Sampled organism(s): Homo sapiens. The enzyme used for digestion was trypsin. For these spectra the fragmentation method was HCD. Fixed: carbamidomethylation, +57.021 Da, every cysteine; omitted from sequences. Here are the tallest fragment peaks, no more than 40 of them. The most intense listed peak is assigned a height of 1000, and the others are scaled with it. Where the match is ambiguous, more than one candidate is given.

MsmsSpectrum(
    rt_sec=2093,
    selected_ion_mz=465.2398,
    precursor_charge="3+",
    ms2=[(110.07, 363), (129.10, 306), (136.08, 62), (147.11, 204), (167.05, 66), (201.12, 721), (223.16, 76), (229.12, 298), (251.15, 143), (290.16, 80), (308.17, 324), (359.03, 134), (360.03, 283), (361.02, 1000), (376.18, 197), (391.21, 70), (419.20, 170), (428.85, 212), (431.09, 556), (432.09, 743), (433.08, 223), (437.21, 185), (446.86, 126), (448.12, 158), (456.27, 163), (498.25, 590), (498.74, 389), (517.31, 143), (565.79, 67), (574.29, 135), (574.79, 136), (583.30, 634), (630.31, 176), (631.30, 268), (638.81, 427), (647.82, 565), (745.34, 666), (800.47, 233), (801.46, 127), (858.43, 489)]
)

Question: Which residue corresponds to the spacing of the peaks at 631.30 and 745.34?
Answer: The difference is 114.04, which corresponds to asparagine (N), residue mass 114.04.

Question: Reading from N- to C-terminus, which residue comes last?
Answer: It is lysine (K).

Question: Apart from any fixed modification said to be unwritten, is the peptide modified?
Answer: Affirmative: deamidation on N13.

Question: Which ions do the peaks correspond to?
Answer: 147.11 y1, 376.18 y4, 574.29 y6, 631.30 y7, 745.34 y8, 858.43 y9, 498.25 y10²⁺, 583.30 y12²⁺, 647.82 y13²⁺, 229.12 b2, 129.10 y1-H2O, 574.79 y12-NH3²⁺, 638.81 y13-H2O²⁺, 201.12 a2, 223.16 internal LH-CO, 251.15 internal LH, 308.17 internal GLH, 437.21 internal EGLH, 110.07 imm H

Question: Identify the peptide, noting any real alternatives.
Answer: VEGLHINGPTGGN[Deamidated]K
Probability: 98%

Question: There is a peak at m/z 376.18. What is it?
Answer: Ion: y4. m/z: 376.18. Corresponds to the last 4 residues (GGNK), charge 1+.

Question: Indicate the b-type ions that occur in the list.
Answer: b2.

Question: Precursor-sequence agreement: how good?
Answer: The expected m/z is 465.2405, making the error -1.6 ppm.

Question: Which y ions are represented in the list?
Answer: y1, y4, y6, y7, y8, y9, y10, y12 and y13.